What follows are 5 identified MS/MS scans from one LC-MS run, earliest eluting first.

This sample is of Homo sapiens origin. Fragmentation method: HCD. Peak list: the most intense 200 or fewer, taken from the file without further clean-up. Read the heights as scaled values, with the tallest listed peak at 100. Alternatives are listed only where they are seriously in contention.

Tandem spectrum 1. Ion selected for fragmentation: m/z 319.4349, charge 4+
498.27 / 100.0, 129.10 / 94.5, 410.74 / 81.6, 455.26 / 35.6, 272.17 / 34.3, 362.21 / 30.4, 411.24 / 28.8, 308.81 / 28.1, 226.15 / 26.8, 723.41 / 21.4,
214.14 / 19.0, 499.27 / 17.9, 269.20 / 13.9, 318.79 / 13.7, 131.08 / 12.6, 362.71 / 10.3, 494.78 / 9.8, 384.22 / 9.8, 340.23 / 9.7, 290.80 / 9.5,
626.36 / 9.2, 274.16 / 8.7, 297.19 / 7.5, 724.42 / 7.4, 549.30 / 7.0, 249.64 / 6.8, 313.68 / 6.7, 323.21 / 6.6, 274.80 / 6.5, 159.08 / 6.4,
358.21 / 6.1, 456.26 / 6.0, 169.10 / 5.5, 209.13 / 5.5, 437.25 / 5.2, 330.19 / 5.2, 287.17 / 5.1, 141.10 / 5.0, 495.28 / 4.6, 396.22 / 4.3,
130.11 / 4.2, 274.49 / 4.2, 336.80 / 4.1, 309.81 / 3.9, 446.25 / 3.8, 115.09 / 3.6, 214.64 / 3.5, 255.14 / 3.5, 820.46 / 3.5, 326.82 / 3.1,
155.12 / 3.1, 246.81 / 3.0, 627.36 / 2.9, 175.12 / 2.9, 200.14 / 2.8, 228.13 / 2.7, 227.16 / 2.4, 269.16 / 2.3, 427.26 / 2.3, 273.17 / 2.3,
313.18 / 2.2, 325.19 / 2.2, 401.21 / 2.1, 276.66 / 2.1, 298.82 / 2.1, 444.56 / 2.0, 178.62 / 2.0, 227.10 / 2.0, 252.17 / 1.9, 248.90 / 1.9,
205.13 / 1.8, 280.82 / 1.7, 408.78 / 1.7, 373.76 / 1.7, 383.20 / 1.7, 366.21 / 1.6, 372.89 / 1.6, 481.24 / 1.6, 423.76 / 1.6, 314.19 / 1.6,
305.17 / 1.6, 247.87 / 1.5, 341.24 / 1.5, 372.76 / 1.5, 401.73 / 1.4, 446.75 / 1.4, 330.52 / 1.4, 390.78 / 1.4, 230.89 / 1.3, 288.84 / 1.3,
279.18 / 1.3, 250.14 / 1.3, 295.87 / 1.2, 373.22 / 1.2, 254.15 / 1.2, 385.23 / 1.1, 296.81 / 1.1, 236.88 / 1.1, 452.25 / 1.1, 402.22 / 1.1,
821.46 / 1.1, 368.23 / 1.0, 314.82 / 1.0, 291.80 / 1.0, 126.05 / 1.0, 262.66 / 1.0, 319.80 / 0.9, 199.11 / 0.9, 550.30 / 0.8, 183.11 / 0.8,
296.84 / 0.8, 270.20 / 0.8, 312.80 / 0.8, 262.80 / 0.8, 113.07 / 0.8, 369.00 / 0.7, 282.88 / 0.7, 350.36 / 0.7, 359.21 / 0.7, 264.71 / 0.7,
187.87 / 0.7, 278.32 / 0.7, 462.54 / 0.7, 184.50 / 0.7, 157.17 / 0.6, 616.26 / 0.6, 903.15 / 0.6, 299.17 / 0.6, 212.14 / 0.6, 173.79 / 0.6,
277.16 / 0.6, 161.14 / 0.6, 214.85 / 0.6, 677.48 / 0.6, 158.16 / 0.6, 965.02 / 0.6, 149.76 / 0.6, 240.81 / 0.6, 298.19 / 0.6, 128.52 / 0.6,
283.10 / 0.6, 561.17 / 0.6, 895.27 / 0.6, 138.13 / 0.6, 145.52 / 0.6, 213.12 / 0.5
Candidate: SAKPAPPKPEPR
Assignment confidence: 0.99
Calculated mass: 1273.7143 Da
Intensity explained: 66%
Backbone bonds with an ion: 10 of 11
Species: Homo sapiens
Annotation:
498.27: y4
410.74: y7²⁺
455.26: b5
272.17: y2
362.21: y6²⁺
411.24: y7²⁺ M+1
226.15: internal-KP
723.41: y6
499.27: y4 M+1
131.08: a2
362.71: y6²⁺ M+1
494.78: y9²⁺
384.22: b4
626.36: y5
274.16: y7³⁺
297.19: internal-AKP
724.42: y6 M+1
549.30: internal-PPKPE
249.64: y4²⁺
313.68: y5²⁺
323.21: internal-PPK
159.08: b2
456.26: b5 M+1
169.10: internal-PA
437.25: b5-H2O
330.19: y9³⁺
287.17: b3
141.10: internal-PA-CO
495.28: y9²⁺ M+1
274.49: y7³⁺ M+1
446.25: y8²⁺
255.14: y2-NH3
820.46: y7
627.36: y5 M+1
175.12: y1
200.14: internal-AK
228.13: b5²⁺
227.16: internal-KP M+1
269.16: b3-H2O
427.26: a5
273.17: y2 M+1
325.19: b7²⁺
401.21: y3
276.66: b6²⁺
227.10: internal-PE
366.21: b4-H2O
372.89: y10³⁺
481.24: y4-NH3
314.19: y5²⁺ M+1
305.17: y5-NH3²⁺
401.73: y7-H2O²⁺
446.75: y8²⁺ M+1
330.52: y9³⁺ M+1
250.14: y4²⁺ M+1
385.23: b4 M+1
452.25: internal-PKPE
402.22: y3 M+1
821.46: y7 M+1
368.23: internal-AKPA
199.11: internal-PE-CO
550.30: internal-PPKPE M+1
277.16: b6²⁺ M+1

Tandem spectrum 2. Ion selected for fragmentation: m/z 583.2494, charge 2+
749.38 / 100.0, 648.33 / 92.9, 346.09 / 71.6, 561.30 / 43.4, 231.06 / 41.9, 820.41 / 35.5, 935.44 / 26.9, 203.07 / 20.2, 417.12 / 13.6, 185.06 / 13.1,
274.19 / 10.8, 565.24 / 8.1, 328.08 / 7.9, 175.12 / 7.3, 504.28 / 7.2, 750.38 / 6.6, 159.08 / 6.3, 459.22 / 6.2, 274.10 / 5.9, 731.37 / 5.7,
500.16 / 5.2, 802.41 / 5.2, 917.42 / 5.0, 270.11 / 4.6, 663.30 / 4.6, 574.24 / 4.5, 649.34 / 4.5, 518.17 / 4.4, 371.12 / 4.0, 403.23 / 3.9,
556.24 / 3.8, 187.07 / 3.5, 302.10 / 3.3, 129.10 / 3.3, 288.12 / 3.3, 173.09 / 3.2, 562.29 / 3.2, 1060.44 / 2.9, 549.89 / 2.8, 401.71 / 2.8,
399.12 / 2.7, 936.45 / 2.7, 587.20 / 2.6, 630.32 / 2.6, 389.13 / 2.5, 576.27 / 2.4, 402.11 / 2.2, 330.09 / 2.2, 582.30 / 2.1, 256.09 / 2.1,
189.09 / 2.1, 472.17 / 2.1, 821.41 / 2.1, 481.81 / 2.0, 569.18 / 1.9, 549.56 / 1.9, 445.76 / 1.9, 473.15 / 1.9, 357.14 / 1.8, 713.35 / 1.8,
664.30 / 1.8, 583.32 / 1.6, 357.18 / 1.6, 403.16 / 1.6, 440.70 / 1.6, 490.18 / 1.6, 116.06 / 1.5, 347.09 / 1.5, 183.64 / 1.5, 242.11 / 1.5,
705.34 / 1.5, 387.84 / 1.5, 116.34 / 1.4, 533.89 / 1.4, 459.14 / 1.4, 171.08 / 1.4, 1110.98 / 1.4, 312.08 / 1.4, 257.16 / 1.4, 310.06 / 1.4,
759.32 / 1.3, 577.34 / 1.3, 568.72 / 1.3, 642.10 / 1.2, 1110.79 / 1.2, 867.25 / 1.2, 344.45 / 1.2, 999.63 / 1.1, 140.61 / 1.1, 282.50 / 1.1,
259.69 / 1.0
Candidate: DDDATSGTEVR
Assignment confidence: 0.99
Calculated mass: 1164.4895 Da
Intensity explained: 83%
Backbone bonds with an ion: 9 of 10
Species: Homo sapiens
Annotation:
749.38: y7
648.33: y6
346.09: b3
561.30: y5
231.06: b2
820.41: y8
935.44: y9
203.07: a2
417.12: b4
274.19: y2
328.08: b3-H2O
175.12: y1
504.28: y4
750.38: y7 M+1
159.08: internal-GT
459.22: y9-H2O²⁺
731.37: y7-H2O
500.16: b5-H2O
802.41: y8-H2O
917.42: y9-H2O
270.11: internal-DAT-H2O
574.24: prec-H2O²⁺
649.34: y6 M+1
518.17: b5
403.23: y3
187.07: internal-DA
302.10: internal-DDA
288.12: internal-DAT
173.09: internal-AT
401.71: y8-H2O²⁺
399.12: b4-H2O
936.45: y9 M+1
587.20: b6-H2O
630.32: y6-H2O
389.13: a4
189.09: internal-TS
171.08: internal-TS-H2O
257.16: y2-NH3

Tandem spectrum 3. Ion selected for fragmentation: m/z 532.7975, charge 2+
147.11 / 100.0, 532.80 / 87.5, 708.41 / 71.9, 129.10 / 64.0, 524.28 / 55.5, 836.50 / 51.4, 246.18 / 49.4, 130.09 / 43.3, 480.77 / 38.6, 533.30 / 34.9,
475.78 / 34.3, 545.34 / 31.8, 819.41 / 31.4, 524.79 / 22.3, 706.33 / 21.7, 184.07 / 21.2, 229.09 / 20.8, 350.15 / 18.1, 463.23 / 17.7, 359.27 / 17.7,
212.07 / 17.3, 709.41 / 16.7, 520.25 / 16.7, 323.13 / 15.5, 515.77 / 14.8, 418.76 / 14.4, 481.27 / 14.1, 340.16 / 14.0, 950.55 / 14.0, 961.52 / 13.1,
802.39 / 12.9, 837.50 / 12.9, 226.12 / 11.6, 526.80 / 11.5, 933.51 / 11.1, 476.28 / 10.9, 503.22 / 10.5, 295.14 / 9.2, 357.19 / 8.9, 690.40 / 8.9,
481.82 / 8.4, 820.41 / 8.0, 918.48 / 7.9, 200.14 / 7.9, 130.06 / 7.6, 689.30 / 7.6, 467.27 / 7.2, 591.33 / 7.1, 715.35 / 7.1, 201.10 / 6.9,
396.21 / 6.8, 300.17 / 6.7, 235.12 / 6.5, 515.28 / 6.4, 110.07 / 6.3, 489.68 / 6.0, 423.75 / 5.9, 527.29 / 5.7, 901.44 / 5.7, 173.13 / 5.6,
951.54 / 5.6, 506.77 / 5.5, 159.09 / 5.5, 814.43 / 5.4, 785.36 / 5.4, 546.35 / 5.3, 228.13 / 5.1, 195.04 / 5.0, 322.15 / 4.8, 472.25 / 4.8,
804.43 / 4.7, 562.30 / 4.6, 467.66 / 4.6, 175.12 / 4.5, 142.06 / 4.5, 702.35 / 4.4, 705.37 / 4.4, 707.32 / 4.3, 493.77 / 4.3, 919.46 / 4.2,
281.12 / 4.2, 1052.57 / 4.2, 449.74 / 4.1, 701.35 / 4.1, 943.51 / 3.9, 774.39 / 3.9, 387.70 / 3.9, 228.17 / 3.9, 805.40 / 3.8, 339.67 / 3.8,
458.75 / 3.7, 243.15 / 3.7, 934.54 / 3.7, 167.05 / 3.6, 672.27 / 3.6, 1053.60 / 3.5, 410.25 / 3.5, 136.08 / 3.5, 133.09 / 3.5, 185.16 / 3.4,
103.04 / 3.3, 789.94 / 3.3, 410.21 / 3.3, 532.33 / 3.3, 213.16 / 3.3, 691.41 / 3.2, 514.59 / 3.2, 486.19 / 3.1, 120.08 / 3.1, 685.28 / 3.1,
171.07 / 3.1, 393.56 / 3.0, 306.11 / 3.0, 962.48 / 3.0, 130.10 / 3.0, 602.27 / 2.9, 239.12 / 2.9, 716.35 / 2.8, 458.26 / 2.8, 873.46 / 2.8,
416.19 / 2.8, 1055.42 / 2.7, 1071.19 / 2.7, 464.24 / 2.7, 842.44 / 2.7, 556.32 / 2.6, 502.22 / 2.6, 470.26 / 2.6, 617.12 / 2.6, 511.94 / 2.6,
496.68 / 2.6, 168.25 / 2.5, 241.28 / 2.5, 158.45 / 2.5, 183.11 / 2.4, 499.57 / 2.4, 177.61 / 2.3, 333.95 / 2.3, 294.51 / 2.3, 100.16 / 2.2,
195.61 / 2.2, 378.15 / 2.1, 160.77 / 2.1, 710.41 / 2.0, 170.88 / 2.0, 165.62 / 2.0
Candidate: NNKYWLVK
Assignment confidence: 0.99
Calculated mass: 1063.5815 Da
Intensity explained: 68%
Backbone bonds with an ion: 7 of 7
Species: Homo sapiens
Annotation:
147.11: y1
532.80: prec²⁺
708.41: y5
129.10: y1-H2O
524.28: prec-NH3²⁺
836.50: y6
246.18: y2
130.09: y1-NH3
533.30: prec²⁺ M+1
475.78: y7²⁺
545.34: y4
819.41: b6
524.79: prec-NH3²⁺ M+1
706.33: b5
229.09: b2
350.15: internal-YW
463.23: internal-YWL
359.27: y3
212.07: b2-NH3
709.41: y5 M+1
520.25: b4
418.76: y6²⁺
340.16: b3-NH3
950.55: y7
802.39: b6-NH3
837.50: y6 M+1
933.51: y7-NH3
476.28: y7²⁺ M+1
503.22: b4-NH3
357.19: b3
820.41: b6 M+1
918.48: b7
689.30: b5-NH3
467.27: y7-NH3²⁺
591.33: internal-KYWL
201.10: a2
300.17: internal-WL
951.54: y7 M+1
159.09: immonium W
546.35: y4 M+1
562.30: internal-YWLV
228.17: y2-H2O
243.15: internal-NK
410.25: y6-NH3²⁺
136.08: immonium Y
410.21: b6²⁺
130.10: y1-H2O M+1
464.24: internal-YWL M+1
710.41: y5 M+2

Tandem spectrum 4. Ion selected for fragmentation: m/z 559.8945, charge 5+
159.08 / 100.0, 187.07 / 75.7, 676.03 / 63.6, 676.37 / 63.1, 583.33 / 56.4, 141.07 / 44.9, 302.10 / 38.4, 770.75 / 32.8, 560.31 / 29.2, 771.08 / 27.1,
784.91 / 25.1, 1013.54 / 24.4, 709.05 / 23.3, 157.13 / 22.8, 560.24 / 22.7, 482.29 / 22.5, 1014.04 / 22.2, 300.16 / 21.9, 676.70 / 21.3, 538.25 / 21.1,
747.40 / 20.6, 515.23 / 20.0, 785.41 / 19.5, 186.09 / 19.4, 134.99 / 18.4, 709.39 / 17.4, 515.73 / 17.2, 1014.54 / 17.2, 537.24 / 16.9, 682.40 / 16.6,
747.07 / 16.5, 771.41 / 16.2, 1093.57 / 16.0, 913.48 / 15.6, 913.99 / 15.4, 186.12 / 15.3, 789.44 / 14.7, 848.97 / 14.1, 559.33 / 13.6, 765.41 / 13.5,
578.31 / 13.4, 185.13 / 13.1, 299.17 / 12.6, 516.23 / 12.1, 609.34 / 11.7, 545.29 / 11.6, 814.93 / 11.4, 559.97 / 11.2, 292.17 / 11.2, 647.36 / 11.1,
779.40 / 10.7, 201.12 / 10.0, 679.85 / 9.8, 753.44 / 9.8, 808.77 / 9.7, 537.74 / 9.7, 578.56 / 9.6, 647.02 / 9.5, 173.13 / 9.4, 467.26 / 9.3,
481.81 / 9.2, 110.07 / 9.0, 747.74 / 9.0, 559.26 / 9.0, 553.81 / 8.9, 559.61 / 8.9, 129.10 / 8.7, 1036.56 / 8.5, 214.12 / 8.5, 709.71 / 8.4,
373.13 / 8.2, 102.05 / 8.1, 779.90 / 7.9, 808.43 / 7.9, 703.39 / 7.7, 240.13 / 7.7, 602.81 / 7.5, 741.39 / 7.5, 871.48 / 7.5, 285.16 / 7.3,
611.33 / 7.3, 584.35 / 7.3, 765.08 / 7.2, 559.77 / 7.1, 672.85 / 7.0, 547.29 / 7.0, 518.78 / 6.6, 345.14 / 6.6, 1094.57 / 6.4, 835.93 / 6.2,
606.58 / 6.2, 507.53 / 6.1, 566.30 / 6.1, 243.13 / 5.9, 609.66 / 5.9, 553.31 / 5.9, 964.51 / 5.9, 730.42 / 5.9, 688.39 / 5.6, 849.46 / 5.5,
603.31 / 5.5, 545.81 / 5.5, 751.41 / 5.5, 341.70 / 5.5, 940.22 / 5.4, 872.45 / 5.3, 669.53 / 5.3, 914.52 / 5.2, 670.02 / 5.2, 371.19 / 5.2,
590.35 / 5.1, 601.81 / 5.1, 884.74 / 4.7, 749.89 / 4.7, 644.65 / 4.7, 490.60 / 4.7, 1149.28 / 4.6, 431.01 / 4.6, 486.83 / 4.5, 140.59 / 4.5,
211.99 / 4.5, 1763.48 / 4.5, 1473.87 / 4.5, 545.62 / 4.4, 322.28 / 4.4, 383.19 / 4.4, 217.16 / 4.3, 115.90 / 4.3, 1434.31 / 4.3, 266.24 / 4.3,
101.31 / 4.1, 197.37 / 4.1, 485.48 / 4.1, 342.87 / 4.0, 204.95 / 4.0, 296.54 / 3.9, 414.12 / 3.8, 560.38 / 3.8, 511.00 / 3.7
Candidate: GEDALANVSIEKPIHQGPDAAVTGHIR
Assignment confidence: 0.99
Calculated mass: 2794.4362 Da
Intensity explained: 62%
Backbone bonds with an ion: 19 of 26
Species: Homo sapiens
Annotation:
159.08: a2
187.07: b2
676.03: y19³⁺
676.37: y19³⁺ M+1
583.33: y5
302.10: b3
770.75: y22³⁺
771.08: y22³⁺ M+1
784.91: y15²⁺
1013.54: y19²⁺
709.05: y20³⁺
157.13: internal-AL-CO
482.29: y4
1014.04: y19²⁺ M+1
300.16: internal-DAL
676.70: y19³⁺ M+2
747.40: y21³⁺ M+1
785.41: y15²⁺ M+1
186.09: internal-AN
709.39: y20³⁺ M+1
1014.54: y19²⁺ M+2
682.40: y6
747.07: y21³⁺
771.41: y22³⁺ M+2
1093.57: y11
913.48: y17²⁺
913.99: y17²⁺ M+1
186.12: internal-NV-CO
848.97: y16²⁺
185.13: internal-AL
299.17: internal-LAN
292.17: y5²⁺
647.36: y18³⁺ M+1
779.40: b15-NH3²⁺
201.12: internal-SI
679.85: y13²⁺
753.44: y7
808.77: y23³⁺ M+1
647.02: y18³⁺
173.13: internal-SI-CO
110.07: immonium H
747.74: y21³⁺ M+2
1036.56: y10
214.12: internal-NV
373.13: b4
102.05: immonium E
779.90: b15-NH3²⁺ M+1
808.43: y23³⁺
602.81: y12-NH3²⁺
611.33: y12²⁺
547.29: y11²⁺
518.78: y10²⁺
1094.57: y11 M+1
566.30: y16³⁺
243.13: internal-IE
603.31: y12-NH3²⁺ M+1
341.70: y6²⁺
371.19: internal-DALA

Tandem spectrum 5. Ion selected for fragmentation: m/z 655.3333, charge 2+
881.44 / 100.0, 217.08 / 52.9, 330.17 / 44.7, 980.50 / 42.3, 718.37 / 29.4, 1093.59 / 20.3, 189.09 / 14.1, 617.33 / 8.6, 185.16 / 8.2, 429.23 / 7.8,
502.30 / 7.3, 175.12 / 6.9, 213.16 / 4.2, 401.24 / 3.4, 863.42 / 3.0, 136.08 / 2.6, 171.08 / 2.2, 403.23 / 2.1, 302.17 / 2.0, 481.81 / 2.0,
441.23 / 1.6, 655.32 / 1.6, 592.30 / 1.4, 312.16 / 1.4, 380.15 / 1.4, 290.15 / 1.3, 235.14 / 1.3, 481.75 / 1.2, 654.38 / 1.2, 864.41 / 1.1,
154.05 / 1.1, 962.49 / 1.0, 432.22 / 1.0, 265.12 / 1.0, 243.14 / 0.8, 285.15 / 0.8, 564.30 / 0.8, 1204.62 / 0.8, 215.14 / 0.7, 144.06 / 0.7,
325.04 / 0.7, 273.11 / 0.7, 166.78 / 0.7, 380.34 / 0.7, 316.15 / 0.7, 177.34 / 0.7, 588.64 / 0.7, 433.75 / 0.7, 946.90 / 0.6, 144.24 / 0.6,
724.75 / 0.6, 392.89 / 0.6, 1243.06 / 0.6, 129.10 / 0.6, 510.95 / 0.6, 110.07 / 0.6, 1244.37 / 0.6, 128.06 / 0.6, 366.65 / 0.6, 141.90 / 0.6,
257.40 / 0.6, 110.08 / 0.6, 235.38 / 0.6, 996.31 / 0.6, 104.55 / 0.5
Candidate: SELVYTDVLDR
Assignment confidence: 0.99
Calculated mass: 1308.6561 Da
Intensity explained: 93%
Backbone bonds with an ion: 9 of 10
Species: Homo sapiens
Annotation:
881.44: y7
217.08: b2
330.17: b3
980.50: y8
718.37: y6
1093.59: y9
189.09: a2
617.33: y5
185.16: internal-LV-CO
429.23: b4
502.30: y4
175.12: y1
213.16: internal-LV
401.24: a4
863.42: y7-H2O
136.08: immonium Y
403.23: y3
302.17: a3
441.23: y7²⁺
592.30: b5
312.16: b3-H2O
380.15: internal-YTD
290.15: y2
481.75: y8-H2O²⁺
864.41: y7-NH3
962.49: y8-H2O
432.22: y7-H2O²⁺
243.14: internal-EL
564.30: a5
1204.62: y10-H2O
215.14: internal-EL-CO